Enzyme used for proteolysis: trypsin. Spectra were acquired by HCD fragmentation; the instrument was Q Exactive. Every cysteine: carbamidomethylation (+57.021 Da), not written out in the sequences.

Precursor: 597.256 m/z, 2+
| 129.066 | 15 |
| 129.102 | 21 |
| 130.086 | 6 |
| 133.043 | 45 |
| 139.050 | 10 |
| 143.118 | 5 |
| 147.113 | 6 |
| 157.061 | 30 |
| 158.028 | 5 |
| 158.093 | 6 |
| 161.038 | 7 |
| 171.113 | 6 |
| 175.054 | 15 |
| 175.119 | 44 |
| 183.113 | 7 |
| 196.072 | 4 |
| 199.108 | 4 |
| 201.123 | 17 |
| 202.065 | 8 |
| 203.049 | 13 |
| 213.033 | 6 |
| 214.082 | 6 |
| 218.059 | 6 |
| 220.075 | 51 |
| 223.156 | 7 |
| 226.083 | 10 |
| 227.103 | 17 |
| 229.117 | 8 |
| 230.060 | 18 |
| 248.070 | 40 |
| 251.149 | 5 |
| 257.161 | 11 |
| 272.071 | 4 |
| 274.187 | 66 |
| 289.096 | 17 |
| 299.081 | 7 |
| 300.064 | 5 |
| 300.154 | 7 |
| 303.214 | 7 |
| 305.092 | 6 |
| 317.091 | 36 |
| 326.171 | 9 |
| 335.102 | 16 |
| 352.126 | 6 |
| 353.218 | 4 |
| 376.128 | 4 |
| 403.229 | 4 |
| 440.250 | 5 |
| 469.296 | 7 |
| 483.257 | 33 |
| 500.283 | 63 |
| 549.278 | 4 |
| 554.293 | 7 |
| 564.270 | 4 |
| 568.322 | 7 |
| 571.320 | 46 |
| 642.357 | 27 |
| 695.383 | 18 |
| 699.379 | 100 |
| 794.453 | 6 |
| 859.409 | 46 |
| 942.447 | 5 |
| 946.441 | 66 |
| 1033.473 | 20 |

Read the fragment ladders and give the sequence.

The uncharged mass of the precursor at m/z 597.256 (2+) is 1192.497 Da.

y series (read from the C-terminus; start 19.018, water plus a proton):
y1 175.119: +156.101 = R
y2 274.187: +99.068 = V
y3 403.229: +129.042 = E
y4 500.283: +97.054 = P
y5 571.320: +71.037 = A
y6 642.357: +71.037 = A
y7 699.379: +57.022 = G
y8 859.409: +160.030 = C(+57.02)
y9 946.441: +87.032 = S
y10 1033.473: +87.032 = S
Going from the last y ion to the whole peptide (MH+): 160.03 = C(+57.02)

b ions read from the N-terminal end; the starting point is a proton (1.007):
b2 248.070: +247.063 = a gap (could be C(+57.02) + S, in either order)
b3 335.102: +87.032 = S

Peptide: CSSCGAAPEVR | calculated mass: 1192.496 Da.

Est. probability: 0.99
Annotation: int. GA 129.066; a1 133.043; y1-NH3 158.093; y1 175.119; int. PE-CO 199.108; int. EV-CO 201.123; int. CG 218.059; a2 220.075; int. PE 227.103; int. EV 229.117; b2-H2O 230.060; b2 248.070; y2-NH3 257.161; y2 274.187; int. CGA 289.096; int. SCG 305.092; b3-H2O 317.091; int. PEV 326.171; b3 335.102; int. SCGA 376.128; y3 403.229; y4-NH3 483.257; y4 500.283; y5-NH3 554.293; y5 571.320; y6 642.357; y7 699.379; y8 859.409; y9 946.441; y10 1033.473